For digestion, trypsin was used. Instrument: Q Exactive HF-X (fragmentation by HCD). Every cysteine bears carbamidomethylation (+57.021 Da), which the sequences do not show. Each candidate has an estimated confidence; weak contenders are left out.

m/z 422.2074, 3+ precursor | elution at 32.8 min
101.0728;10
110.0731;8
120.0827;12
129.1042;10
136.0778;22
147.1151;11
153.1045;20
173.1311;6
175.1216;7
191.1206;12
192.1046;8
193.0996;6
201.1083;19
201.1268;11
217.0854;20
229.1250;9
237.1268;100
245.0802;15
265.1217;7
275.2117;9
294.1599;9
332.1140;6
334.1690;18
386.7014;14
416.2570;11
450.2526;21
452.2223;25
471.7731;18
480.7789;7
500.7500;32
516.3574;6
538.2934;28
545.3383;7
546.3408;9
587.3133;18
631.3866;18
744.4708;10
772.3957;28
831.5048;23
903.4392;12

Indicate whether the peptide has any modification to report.
No modifications to list.

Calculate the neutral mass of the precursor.
1263.600 Da, the result of (m/z minus 1.00728) times 3.

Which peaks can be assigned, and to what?
imm Q = 101.0728, imm H = 110.0731, imm F = 120.0827, imm Y = 136.0778, y1 = 175.1216, a2 = 237.1268, b2 = 265.1217, y5(2+) = 294.1599, y9(3+) = 334.1690, y7(2+) = 386.7014, y4 = 450.2526, y8(2+) = 452.2223, y9(2+) = 500.7500, y5 = 587.3133, y7 = 772.3957, y8 = 903.4392

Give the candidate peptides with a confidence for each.
TYPMGQHGFAR, 99%